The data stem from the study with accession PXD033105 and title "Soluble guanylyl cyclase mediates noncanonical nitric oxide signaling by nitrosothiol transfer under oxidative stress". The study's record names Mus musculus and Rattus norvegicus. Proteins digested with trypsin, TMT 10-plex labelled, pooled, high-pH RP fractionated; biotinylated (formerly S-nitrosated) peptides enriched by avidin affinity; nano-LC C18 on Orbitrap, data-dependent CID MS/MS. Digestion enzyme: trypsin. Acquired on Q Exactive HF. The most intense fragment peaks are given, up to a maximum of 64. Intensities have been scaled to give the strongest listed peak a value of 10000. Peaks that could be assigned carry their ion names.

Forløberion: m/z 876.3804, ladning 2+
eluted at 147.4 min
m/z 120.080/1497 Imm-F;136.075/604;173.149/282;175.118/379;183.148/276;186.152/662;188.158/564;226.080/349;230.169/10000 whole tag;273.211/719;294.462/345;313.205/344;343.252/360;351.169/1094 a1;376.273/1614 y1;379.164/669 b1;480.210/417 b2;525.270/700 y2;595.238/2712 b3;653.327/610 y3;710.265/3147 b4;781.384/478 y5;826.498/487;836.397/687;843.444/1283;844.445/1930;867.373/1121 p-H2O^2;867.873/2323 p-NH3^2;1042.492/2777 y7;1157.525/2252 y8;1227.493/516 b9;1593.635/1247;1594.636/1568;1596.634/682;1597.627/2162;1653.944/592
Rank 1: (tmt)-C(mmts)TDDFNGAQC(mmts)K(tmt), almost certain, 99%
Modified residues: a TMT 6/10/11-plex tag on the N-terminus, methylthio (MMTS) blocking on C1, methylthio (MMTS) blocking on C10 and a TMT 6/10/11-plex tag on K11
Calculated mass: 1750.7553 Da
Error: -5.1 ppm
Intensity explained: 67%
Stretches of unproven order: F5-N6, G7-A8